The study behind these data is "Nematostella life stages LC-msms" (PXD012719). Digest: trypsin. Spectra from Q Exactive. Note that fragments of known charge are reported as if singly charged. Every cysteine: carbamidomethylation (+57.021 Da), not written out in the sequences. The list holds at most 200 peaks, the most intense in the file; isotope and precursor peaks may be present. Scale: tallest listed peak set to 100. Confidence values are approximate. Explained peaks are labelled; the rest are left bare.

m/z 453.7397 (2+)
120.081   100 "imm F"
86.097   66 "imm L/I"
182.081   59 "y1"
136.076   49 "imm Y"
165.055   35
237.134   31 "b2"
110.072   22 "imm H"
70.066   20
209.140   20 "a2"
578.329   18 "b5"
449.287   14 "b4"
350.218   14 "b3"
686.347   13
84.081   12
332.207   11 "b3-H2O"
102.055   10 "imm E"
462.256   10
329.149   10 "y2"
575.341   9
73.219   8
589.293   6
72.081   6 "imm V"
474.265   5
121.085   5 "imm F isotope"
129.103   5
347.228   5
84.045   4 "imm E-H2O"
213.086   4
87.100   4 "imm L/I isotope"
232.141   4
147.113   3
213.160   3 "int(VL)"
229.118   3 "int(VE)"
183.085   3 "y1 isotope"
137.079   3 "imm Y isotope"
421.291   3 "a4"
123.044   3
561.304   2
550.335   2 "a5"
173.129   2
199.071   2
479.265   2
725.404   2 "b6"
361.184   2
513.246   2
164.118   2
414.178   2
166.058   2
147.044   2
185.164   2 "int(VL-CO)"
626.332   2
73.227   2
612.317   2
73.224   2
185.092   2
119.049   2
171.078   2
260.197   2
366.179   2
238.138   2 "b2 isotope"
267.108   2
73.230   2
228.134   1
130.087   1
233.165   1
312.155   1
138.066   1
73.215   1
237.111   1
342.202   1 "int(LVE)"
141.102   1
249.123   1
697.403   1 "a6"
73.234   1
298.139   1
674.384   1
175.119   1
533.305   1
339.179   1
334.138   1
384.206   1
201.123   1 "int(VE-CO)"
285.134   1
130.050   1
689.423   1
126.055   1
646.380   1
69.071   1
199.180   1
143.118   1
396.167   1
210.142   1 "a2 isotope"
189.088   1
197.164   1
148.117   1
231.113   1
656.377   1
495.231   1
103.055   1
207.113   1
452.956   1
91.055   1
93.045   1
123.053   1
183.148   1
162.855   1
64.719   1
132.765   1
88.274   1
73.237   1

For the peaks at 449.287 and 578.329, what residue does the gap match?
Between the peaks lies a gap of 129.042, matching glutamate (E), for which the residue mass is 129.043.

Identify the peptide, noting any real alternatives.
1) HVLVEFY: 90%